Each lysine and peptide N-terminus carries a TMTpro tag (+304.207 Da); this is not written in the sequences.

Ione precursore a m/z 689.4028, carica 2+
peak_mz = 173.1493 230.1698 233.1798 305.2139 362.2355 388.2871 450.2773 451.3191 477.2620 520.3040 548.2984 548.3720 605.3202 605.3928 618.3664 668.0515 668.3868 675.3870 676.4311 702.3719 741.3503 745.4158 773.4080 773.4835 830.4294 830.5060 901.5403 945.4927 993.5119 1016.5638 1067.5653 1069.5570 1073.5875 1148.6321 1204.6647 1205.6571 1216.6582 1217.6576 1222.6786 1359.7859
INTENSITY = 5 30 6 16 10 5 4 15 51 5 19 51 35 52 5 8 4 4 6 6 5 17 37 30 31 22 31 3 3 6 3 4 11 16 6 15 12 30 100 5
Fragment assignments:
451.32 y1
548.37 y2
605.39 y3
676.43 y4
773.48 y5
830.51 y6
901.54 y7
1016.56 y8
362.24 b1
477.26 b2
548.30 b3
605.32 b4
702.37 b5
773.41 b6
830.43 b7
520.30 a3
745.42 a6
305.21 tag ion
Assignment: GDAGPAGPK (high)
Mods: only the fixed ones | Molecular formula: C48[13C]14H102N12[15N]4O18 | Bond coverage: 8 of 8 | From protein: Collagen alpha-1(I) chain (Col1a1, P11087) | Protein positions: 267-275

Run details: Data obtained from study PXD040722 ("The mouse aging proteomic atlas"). organism=Mus musculus. Conditions of this sample: strain: C57BL/6J; genotype: wild type; mixed in run: ages 6, 15, 24 and 30 months. The digestion used trypsin. Data acquired on Orbitrap Fusion Lumos.